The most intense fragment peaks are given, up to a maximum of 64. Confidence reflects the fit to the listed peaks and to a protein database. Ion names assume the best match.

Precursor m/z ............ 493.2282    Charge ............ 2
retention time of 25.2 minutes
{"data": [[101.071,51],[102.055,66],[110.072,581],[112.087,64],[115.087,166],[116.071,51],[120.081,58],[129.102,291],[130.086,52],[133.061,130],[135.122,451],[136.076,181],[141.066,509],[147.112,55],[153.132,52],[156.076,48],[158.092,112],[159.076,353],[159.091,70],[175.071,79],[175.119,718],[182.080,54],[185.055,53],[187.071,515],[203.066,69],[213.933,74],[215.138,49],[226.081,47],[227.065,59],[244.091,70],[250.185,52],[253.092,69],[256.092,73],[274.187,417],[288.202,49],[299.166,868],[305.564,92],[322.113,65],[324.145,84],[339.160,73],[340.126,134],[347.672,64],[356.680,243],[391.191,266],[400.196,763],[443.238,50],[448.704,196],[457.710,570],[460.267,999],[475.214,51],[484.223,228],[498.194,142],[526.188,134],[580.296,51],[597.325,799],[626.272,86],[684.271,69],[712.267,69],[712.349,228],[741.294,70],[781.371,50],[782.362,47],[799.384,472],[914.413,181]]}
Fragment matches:
- y1, 175.119
- y2, 274.187
- y3, 460.267
- y4, 597.325
- y4++, 299.166
- y5, 712.349
- y5++, 356.680
- y6, 799.384
- y6++, 400.196
- y7, 914.413
- y7++, 457.710
- b2, 187.071
- b5, 526.188
- b6, 712.267
- y1-NH3, 158.092
- y3-NH3, 443.238
- y4-NH3, 580.296
- y5-H2O++, 347.672
- y6-H2O, 781.371
- y6-NH3, 782.362
- y6-H2O++, 391.191
- y7-H2O++, 448.704
- b3-H2O, 256.092
- a2, 159.076
- a5, 498.194
- a6, 684.271
- prec-H2O++, 484.223
- int(DS-CO), 175.071
- int(DS-H2O), 185.055
- int(DS), 203.066
- int(DH), 253.092
- int(SDH-H2O), 322.113
- int(HW), 324.145
- int(SDH), 340.126
- Imm-H, 110.072
- Imm-R-NH3, 112.087
- Imm-W, 159.091
Top hit: ADSDHWVR (99%)
Mods: none
Elemental formula: C42H60N14O14
Calculated mass: 984.4413 Da
Share of listed intensity explained: 77%
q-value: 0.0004
Protein: Titin (Ttn, A2ASS6)
Species: Mus musculus

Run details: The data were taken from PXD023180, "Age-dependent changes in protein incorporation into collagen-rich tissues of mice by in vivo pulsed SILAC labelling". Source species: Mus musculus. Recorded for this sample: treatment: pulsed SILAC heavy lysine diet. The protease used was trypsin. Fragmentation mode: HCD.